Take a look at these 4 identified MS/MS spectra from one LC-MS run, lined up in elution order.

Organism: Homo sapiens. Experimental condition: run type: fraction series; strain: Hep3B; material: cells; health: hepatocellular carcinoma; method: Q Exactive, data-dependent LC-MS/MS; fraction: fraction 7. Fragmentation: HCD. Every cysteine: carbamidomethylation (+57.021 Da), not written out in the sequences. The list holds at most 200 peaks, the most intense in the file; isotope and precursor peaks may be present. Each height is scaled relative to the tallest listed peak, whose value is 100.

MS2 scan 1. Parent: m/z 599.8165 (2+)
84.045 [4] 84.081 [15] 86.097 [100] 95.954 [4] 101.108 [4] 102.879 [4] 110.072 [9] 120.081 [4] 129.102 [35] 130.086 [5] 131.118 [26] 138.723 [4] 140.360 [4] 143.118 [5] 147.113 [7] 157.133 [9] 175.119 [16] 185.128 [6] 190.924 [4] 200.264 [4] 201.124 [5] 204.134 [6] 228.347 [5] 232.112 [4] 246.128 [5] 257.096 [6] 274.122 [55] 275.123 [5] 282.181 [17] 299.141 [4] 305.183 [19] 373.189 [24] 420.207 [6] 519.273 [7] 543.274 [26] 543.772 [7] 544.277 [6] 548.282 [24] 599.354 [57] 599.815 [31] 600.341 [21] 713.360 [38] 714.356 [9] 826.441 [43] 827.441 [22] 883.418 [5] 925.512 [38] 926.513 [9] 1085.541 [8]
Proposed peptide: ICVLGHVDTGK [almost certain]
Bonds covered: 9 of 10
Order not shown by the fragments: G5-H6
Explained peaks:
84.081: K-NH3 immonium
86.097: L/I immonium
101.108: K immonium
110.072: H immonium
129.102: y1-H2O
130.086: y1-NH3
147.113: y1
204.134: y2
246.128: a2
274.122: b2
275.123: b2 isotope
305.183: y3
373.189: b3
420.207: y4
519.273: y5
543.274: y10++
543.772: y10++ isotope
544.277: y10++ 2nd isotope
599.815: prec++
713.360: y7
826.441: y8
827.441: y8 isotope
925.512: y9
926.513: y9 isotope
1085.541: y10

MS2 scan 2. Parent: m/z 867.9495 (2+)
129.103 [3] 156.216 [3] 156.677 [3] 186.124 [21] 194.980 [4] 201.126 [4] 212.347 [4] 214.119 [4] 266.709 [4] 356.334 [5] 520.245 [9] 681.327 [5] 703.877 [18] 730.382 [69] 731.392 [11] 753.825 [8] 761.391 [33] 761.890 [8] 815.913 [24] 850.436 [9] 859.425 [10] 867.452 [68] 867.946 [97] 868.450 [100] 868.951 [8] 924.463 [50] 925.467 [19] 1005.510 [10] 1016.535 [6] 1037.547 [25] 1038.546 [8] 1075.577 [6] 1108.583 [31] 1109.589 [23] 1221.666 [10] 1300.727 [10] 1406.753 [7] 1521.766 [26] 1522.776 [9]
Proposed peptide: NVN[Deamidated]GGAIALGHPLGGSGSR [highly likely]
Bonds covered: 8 of 18
Order not shown by the fragments: N1-V2, G4-A6, G10-H11, P12-L13, G14-R19
Explained peaks:
186.124: a2
214.119: b2
520.245: y6
703.877: y16++
730.382: y8
761.391: y17++
761.890: y17++ isotope
850.436: b10-H2O
859.425: prec-NH3++
867.946: prec++
868.450: prec++ isotope
868.951: prec++ 2nd isotope
924.463: y10
925.467: y10 isotope
1005.510: b11
1037.547: y11
1038.546: y11 isotope
1108.583: y12
1109.589: y12 isotope
1221.666: y13
1406.753: y16
1521.766: y17
1522.776: y17 isotope

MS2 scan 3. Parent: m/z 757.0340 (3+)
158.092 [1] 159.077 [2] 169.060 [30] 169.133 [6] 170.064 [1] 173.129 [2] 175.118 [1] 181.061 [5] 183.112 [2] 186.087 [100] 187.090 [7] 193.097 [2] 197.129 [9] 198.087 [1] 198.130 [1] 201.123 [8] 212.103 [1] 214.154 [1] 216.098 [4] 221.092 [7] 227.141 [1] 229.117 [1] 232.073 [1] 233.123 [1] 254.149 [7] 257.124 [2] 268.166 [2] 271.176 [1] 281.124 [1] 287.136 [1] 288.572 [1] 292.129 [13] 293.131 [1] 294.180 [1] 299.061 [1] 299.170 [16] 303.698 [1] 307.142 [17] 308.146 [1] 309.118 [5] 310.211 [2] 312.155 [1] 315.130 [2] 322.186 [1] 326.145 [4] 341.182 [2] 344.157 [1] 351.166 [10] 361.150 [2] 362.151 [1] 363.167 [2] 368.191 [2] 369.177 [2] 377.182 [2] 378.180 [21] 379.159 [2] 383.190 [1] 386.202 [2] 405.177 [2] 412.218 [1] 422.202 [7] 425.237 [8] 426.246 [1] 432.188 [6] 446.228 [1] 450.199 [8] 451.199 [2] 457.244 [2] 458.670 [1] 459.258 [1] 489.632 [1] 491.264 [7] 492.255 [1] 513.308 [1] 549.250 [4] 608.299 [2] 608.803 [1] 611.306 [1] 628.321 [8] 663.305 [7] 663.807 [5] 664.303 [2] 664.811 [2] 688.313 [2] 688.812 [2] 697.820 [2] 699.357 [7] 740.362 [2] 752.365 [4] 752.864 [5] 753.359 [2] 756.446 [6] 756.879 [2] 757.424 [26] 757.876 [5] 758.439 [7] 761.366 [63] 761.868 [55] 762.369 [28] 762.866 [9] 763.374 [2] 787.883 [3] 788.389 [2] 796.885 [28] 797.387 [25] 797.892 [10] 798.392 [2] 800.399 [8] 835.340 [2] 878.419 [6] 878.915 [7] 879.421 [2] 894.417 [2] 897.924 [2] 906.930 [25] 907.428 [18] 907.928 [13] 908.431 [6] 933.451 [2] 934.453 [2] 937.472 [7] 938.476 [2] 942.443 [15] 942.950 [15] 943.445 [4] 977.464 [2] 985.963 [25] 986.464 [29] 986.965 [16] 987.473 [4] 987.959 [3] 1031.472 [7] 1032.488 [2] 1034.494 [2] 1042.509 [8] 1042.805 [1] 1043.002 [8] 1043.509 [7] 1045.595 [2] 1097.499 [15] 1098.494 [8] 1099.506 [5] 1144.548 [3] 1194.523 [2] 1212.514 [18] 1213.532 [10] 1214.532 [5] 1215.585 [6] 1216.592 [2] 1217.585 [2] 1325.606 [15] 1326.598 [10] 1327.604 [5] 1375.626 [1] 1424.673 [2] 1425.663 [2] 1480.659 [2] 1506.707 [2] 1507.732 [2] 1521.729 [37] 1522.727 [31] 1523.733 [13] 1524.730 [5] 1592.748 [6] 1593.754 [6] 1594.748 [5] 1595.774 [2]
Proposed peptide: GQISAGYAPVLDCHTAHIACK [almost certain]
Bonds covered: 18 of 20
Order not shown by the fragments: G1-Q2, C20-K21
Explained peaks:
158.092: a2
159.077: int. SA
169.060: b2-NH3
169.133: int. PV-CO
170.064: b2-NH3 isotope
173.129: int. IS-CO
183.112: int. IS-H2O
186.087: b2
187.090: b2 isotope
193.097: int. GY-CO
197.129: int. PV
198.087: int. SAG-H2O
198.130: int. PV isotope
201.123: int. IS
216.098: int. SAG
221.092: int. GY
229.117: int. LD
232.073: int. AC
268.166: int. APV
271.176: a3
292.129: int. AGY
293.131: int. AGY isotope
299.170: b3
307.142: y2
308.146: y2 isotope
310.211: int. PVL
322.186: int. AHI
361.150: y3-NH3
363.167: int. AGYA
368.191: b4-H2O
369.177: b4-NH3
378.180: y3
379.159: int. SAGY
386.202: b4
425.237: int. PVLD
457.244: b5
491.264: y4
549.250: y9++
628.321: y5
663.305: y11++
663.807: y11++ isotope
664.303: y11++ 2nd isotope
664.811: y11++ 3rd isotope
699.357: y6
752.365: y13-H2O++
752.864: y13-NH3++
753.359: y13-NH3++ isotope
761.366: y13++
761.868: y13++ isotope
762.369: y13++ 2nd isotope
762.866: y13++ 3rd isotope
787.883: y14-H2O++
788.389: y14-H2O++ isotope
796.885: y14++
797.387: y14++ isotope
797.892: y14++ 2nd isotope
798.392: y14++ 3rd isotope
800.399: y7
878.419: y15++
878.915: y15++ isotope
879.421: y15++ 2nd isotope
897.924: y16-H2O++
906.930: y16++
907.428: y16++ isotope
907.928: y16++ 2nd isotope
908.431: y16++ 3rd isotope
933.451: y17-H2O++
937.472: y8
938.476: y8 isotope
942.443: y17++
942.950: y17++ isotope
943.445: y17++ 2nd isotope
985.963: y18++
986.464: y18++ isotope
986.965: y18++ 2nd isotope
987.473: y18++ 3rd isotope
1042.509: y19++
1043.002: y19++ isotope
1043.509: y19++ 2nd isotope
1097.499: y9
1098.494: y9 isotope
1099.506: y9 2nd isotope
1194.523: y10-H2O
1212.514: y10
1325.606: y11
1424.673: y12
1521.729: y13
1522.727: y13 isotope
1523.733: y13 2nd isotope
1524.730: y13 3rd isotope
1592.748: y14
1593.754: y14 isotope
1594.748: y14 2nd isotope

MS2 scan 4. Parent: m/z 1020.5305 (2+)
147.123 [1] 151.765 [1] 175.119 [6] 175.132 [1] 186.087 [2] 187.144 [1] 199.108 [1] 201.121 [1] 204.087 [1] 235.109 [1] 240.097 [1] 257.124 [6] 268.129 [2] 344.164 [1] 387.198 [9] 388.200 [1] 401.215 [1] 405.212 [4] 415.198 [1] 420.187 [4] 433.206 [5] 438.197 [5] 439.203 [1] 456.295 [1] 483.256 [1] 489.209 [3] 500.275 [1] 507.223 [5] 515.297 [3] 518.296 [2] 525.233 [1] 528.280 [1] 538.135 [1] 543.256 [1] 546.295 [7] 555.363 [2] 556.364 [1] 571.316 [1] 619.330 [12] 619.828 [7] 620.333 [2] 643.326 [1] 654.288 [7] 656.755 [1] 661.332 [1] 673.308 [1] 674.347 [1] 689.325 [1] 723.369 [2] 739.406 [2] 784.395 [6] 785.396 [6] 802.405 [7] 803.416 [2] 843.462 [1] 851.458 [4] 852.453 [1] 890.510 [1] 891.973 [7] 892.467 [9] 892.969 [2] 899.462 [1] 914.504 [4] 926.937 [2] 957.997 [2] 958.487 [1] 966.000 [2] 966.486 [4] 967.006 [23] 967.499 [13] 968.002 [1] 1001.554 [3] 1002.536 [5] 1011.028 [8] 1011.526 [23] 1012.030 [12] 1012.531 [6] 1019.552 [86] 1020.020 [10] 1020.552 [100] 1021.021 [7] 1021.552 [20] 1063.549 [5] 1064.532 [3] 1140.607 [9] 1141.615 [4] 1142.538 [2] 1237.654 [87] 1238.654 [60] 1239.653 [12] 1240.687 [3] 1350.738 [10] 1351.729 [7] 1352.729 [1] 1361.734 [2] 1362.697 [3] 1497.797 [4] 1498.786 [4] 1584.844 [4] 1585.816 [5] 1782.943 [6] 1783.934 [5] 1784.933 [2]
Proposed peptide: QGAPTSFLPPEASQLKPDR as its M+1 isotope [highly likely]
Bonds covered: 12 of 18
Order not shown by the fragments: Q1-G2, P4-T5, P10-E11, S13-L15, P17-D18
Explained peaks:
175.119: y1
186.087: b2
199.108: int. PT
235.109: int. SF
240.097: b3-NH3
257.124: b3
387.198: y3
388.200: y3 isotope
433.206: int. PTSF
438.197: b5-NH3
439.203: b5-NH3 isotope
515.297: y4
525.233: b6-NH3
546.295: int. PTSFL
619.330: y11++
619.828: y11++ isotope
620.333: y11++ 2nd isotope
661.332: a7
689.325: b7
739.406: y6-NH3
784.395: b8-H2O
785.396: b8-H2O isotope
802.405: b8
803.416: b8 isotope
843.462: y7
891.973: y16++
892.467: y16++ isotope
892.969: y16++ 2nd isotope
899.462: b9
914.504: y8
1011.028: prec-H2O++
1011.526: prec-NH3++
1012.030: prec-NH3++ isotope
1012.531: prec-NH3++ 2nd isotope
1140.607: y10
1141.615: y10 isotope
1237.654: y11
1238.654: y11 isotope
1239.653: y11 2nd isotope
1350.738: y12
1497.797: y13
1584.844: y14
1782.943: y16
1783.934: y16 isotope
1784.933: y16 2nd isotope